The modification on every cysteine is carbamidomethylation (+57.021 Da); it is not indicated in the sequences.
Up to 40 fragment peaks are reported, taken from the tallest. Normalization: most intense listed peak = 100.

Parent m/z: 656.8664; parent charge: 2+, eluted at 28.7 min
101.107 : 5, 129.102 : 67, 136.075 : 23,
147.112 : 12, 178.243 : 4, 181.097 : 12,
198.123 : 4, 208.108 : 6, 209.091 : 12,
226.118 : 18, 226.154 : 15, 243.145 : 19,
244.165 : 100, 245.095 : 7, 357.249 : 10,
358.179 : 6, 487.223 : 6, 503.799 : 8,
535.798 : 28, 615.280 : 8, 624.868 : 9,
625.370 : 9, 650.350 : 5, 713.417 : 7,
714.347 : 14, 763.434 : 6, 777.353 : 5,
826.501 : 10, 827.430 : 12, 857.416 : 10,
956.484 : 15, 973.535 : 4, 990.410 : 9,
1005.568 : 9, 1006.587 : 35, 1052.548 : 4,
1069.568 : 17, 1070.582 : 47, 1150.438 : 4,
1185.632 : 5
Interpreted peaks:
ion	m/z
a1	101.107
y1-H2O	129.102
y1	147.112
b2-NH3	226.118
y2-H2O	226.154
b2	243.145
y2	244.165
PM[Oxidation] internal	245.095
y3	357.249
PM[Oxidation]I internal	358.179
PM[Oxidation]IE internal	487.223
y9-CH4SO 2+	503.799
y9 2+	535.798
PM[Oxidation]IEQ internal	615.280
precursor-CH4SO 2+	624.868
precursor-CH4SO 2+ 13C	625.370
y6	713.417
PM[Oxidation]IEQV internal	714.347
y7	826.501
b7	857.416
b8	956.484
y8	973.535
b9-CH4SO	1005.568
y9-CH4SO	1006.587
b9-NH3	1052.548
b9	1069.568
y9	1070.582
Possible peptides:
1. KNPM[Oxidation]IEQVLPK 0.99
Mass error: -2.9 ppm; Explained intensity: 82%; Backbone bonds with an ion: 8 of 10; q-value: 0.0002; Residues whose order the peaks leave open: K1-N2, E6-Q7

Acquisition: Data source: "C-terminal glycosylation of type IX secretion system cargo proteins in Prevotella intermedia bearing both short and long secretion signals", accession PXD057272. Sampled organism(s): Prevotella intermedia ATCC 25611 = DSM 20706. Proteins were subjected to digestion with trypsin. Precursors were fragmented using HCD; instrument: Orbitrap Fusion Lumos.